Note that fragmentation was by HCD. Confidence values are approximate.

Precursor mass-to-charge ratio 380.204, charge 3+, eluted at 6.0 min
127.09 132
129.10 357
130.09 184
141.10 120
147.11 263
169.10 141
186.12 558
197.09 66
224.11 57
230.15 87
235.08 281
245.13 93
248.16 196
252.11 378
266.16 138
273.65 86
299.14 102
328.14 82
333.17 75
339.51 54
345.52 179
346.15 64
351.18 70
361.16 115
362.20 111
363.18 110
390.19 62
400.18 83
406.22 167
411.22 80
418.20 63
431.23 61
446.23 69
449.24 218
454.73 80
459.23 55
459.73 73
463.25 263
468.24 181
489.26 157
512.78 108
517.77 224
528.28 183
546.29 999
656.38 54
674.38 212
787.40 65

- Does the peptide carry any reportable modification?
  Modifications to report: none.

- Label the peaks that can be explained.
  147.11 is y1, 248.16 is y2, 362.20 is y3, 449.24 is y4, 546.29 is y5, 273.65 is y5²⁺, 674.38 is y6, 406.22 is y7²⁺, 463.25 is y8²⁺, 512.78 is y9²⁺, 446.23 is b8²⁺, 129.10 is y1-H2O, 130.09 is y1-NH3, 230.15 is y2-H2O, 431.23 is y4-H2O, 528.28 is y5-H2O, 656.38 is y6-H2O, 454.73 is y8-NH3²⁺, 197.09 is b2-NH3, 186.12 is a2, 224.11 is internal NH-CO, 252.11 is internal NH, 266.16 is internal HK, 299.14 is internal PSN, 351.18 is internal VNH, 400.18 is internal PSNT

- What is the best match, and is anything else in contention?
  1. NVNHKPSNTK (99%)